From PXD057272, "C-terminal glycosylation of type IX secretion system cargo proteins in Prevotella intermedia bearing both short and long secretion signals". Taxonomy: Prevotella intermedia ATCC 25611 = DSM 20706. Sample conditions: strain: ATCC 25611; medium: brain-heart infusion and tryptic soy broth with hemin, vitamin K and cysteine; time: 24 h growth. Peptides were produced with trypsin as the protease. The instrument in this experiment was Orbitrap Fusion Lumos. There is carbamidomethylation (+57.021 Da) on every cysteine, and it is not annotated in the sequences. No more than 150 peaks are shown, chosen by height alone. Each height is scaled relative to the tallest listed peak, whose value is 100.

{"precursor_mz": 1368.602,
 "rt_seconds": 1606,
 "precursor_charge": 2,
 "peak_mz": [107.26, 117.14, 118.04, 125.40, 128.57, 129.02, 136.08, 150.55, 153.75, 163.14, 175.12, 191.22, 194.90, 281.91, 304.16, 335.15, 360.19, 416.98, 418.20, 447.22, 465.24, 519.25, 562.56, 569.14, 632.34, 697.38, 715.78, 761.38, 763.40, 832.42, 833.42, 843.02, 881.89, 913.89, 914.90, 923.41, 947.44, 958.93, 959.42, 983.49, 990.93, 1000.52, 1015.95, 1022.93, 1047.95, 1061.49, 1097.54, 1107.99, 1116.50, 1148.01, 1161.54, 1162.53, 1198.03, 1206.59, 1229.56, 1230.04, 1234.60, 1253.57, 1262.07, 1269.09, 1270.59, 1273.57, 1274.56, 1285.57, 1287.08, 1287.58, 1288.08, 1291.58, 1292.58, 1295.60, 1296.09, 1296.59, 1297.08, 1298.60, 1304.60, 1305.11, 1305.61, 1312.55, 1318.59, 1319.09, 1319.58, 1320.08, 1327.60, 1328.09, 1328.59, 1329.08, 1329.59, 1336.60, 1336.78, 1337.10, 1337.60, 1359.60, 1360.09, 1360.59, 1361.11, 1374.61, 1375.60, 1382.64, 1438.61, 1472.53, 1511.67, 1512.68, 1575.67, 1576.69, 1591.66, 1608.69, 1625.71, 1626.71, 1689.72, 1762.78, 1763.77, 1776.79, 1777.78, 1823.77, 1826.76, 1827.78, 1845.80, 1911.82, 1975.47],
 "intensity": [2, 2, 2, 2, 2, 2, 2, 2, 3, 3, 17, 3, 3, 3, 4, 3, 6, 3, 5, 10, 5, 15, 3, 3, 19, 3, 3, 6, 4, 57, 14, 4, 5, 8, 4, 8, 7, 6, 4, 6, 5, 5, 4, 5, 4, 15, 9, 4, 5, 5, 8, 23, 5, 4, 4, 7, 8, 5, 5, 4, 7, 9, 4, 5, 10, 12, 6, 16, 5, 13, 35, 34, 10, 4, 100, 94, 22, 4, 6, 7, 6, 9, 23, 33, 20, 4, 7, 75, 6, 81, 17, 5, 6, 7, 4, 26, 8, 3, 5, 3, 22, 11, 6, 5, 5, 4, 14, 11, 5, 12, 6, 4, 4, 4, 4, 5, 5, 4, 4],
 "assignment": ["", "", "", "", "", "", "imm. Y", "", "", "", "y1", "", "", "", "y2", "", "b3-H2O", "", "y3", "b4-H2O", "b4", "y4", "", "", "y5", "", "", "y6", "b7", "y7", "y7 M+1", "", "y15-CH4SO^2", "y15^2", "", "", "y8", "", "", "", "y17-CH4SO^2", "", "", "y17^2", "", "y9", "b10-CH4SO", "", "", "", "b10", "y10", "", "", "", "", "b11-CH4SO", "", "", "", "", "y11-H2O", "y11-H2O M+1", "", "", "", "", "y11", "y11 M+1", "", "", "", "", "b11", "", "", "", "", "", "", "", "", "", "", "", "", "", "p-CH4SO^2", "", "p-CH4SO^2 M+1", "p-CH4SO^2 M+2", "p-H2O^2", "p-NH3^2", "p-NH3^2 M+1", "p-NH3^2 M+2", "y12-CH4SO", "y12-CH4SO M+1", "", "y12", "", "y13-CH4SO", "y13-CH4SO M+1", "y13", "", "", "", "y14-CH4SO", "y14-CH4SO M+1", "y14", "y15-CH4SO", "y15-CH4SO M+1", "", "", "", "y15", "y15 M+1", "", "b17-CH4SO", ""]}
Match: LTYSINAM(ox)HNHM(ox)ETNDAEITNER (0.99)
Modifications: oxidation on M8 and oxidation on M12 | Calculated mass: 2735.1915 Da | Backbone bonds with an ion: 18 of 22 | Order taken from the database: L1-S4, I5-N6